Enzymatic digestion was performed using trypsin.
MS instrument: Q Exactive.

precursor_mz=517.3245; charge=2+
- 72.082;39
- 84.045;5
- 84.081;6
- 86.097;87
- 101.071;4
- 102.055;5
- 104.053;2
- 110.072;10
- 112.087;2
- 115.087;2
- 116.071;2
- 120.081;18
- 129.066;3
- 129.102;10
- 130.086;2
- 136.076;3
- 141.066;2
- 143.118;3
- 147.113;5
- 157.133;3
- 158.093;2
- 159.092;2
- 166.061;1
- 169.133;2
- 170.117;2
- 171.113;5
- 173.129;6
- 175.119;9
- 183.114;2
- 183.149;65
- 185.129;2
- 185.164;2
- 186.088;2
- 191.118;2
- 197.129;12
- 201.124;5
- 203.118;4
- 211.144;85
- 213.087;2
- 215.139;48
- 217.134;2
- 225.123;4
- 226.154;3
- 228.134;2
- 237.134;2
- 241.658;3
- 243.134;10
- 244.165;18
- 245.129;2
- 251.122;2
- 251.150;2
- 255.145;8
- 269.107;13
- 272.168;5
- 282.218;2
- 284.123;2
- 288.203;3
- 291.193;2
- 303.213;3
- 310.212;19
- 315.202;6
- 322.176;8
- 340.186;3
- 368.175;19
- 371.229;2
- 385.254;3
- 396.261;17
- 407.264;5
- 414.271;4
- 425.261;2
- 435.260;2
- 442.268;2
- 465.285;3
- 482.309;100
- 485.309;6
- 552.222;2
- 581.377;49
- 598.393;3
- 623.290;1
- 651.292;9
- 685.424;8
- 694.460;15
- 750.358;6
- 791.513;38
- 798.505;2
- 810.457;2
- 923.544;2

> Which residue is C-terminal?
Arginine [R].

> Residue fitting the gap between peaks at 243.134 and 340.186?
The peaks are 97.052 apart, matching proline (P) with residue mass 97.053.

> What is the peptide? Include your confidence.
ELPIVPLPR
Assignment confidence: near certain, 99%

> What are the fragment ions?
mz,ion
72.082,Imm-V
84.045,Imm-E-H2O
86.097,Imm-L/I
102.055,a1
112.087,Imm-R-NH3
158.093,y1-NH3
169.133,internal VP-CO
175.119,y1
183.149,internal LP-CO
197.129,internal VP
211.144,internal LP
215.139,a2
225.123,b2-H2O
241.658,y4 2+
243.134,b2
255.145,y2-NH3
272.168,y2
291.193,y5 2+
310.212,internal PIV
322.176,b3-H2O
340.186,b3
385.254,y3
396.261,y7 2+
407.264,internal PIVP
435.260,b4-H2O
465.285,y4-NH3
482.309,y4
581.377,y5
694.460,y6
791.513,y7